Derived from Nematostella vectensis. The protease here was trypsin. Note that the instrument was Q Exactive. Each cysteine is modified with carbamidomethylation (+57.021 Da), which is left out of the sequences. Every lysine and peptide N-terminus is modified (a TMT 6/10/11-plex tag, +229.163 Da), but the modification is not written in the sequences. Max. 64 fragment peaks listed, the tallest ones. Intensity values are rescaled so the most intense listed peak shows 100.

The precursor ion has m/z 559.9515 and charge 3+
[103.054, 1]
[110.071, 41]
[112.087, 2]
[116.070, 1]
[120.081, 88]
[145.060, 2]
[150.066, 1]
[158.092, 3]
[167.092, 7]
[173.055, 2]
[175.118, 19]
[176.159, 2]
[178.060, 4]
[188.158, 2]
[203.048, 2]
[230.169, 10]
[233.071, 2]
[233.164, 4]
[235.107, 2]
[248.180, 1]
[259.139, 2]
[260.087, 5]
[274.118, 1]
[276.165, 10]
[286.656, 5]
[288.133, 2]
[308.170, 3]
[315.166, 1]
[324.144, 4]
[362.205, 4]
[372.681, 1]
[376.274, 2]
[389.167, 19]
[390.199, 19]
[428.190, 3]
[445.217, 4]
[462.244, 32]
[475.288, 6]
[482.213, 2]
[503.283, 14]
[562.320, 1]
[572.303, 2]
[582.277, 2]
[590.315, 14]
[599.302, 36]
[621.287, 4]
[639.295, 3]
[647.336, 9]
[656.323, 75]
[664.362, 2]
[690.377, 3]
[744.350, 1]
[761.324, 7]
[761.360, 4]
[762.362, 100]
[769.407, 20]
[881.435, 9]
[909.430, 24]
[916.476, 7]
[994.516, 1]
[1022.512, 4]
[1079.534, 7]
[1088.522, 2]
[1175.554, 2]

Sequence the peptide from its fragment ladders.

The 3+ precursor at m/z 559.9515 corresponds to a neutral mass of 1676.833 Da.

y fragments, read from the C-terminus, starting with one water and one proton (19.018):
y1 175.118: +156.100 = R
y2 276.165: +101.047 = T
y3 462.244: +186.079 = W
y4 599.302: +137.058 = H
y5 656.323: +57.021 = G
y6 769.407: +113.084 = L/I
y7 916.476: +147.069 = F
y9 1088.522: +172.046 = a gap (could be D + G, in either order)
y10 1175.554: +87.032 = S
MH+ minus the last y ion: 502.29 = a gap (could be C(+57.02) + L/I, or S + W, after taking off the terminal +229.16, in either order)

b-ion series, N-terminus onward, starting at 1.007 (a proton):
b1 390.199: +389.192 = C(+57.02) with the terminal +229.16
b2 503.283: +113.084 = L/I
b3 590.315: +87.032 = S
b4 647.336: +57.021 = G
b5 762.362: +115.026 = D
b6 909.430: +147.068 = F
b7 1022.512: +113.082 = L/I
b8 1079.534: +57.022 = G

Answer: the peptide is CLSGDFLGHWTR, with calculated mass 1676.830 Da. The steps do not tell L from I, so the letters chosen there are not shown by the ladders.

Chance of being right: 99%
Annotated peaks: 110.071 = Imm-H | 112.087 = Imm-R-NH3 | 120.081 = Imm-F | 145.060 = internal SG | 158.092 = y1-NH3 | 173.055 = internal GD | 175.118 = y1 | 230.169 = whole tag | 259.139 = y2-NH3 | 260.087 = internal SGD | 276.165 = y2 | 288.133 = internal WT | 308.170 = internal LGH | 324.144 = internal HW | 362.205 = a1 | 390.199 = b1 | 445.217 = y3-NH3 | 462.244 = y3 | 475.288 = a2 | 482.213 = internal GHWT | 503.283 = b2 | 562.320 = a3 | 572.303 = b3-H2O | 582.277 = y4-NH3 | 590.315 = b3 | 599.302 = y4 | 639.295 = y5-NH3 | 647.336 = b4 | 656.323 = y5 | 744.350 = b5-H2O | 762.362 = b5 | 769.407 = y6 | 881.435 = a6 | 909.430 = b6 | 916.476 = y7 | 994.516 = a7 | 1022.512 = b7 | 1079.534 = b8 | 1088.522 = y9 | 1175.554 = y10